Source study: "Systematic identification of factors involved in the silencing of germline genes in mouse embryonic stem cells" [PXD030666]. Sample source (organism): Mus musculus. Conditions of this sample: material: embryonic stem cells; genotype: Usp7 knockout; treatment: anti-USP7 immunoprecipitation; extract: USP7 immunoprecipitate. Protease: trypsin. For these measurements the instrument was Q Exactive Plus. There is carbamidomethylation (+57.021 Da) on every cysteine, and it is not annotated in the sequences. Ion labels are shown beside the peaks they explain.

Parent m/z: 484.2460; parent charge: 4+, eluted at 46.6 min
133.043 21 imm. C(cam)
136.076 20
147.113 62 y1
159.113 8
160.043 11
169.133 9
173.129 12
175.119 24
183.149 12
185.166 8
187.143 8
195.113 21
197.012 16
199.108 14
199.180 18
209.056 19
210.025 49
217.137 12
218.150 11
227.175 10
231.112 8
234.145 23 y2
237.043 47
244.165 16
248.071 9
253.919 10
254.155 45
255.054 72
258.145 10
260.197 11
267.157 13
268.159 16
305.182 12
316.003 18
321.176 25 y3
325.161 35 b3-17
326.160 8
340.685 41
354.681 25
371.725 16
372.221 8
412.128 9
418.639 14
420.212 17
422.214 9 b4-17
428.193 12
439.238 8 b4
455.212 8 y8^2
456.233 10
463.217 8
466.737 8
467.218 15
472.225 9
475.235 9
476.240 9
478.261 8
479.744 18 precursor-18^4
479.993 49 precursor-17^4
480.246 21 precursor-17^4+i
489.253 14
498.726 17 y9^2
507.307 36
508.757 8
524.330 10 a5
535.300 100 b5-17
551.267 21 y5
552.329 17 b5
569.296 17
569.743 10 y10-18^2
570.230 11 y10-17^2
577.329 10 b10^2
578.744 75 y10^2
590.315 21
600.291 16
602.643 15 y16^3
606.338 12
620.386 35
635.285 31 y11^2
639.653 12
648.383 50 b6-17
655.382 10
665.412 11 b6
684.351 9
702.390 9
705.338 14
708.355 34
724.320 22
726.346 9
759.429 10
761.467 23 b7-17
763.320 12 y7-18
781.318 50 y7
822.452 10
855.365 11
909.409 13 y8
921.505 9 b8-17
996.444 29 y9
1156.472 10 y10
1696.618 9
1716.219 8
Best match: QGRPIILCSKDDTESSK
Probability correct: 99%
Modified residues: only the fixed ones; Error: -1.3 ppm; Matched intensity: 42%; Backbone bonds with an ion: 12 of 16; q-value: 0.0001; Source protein: Glutamine--fructose-6-phosphate aminotransferase [isomerizing] 2 (Gfpt2, Q9Z2Z9); Location: 614-630; Measured neutral mass: 1932.955 Da; Residues the ladder does not order: G2-P4, T13-E14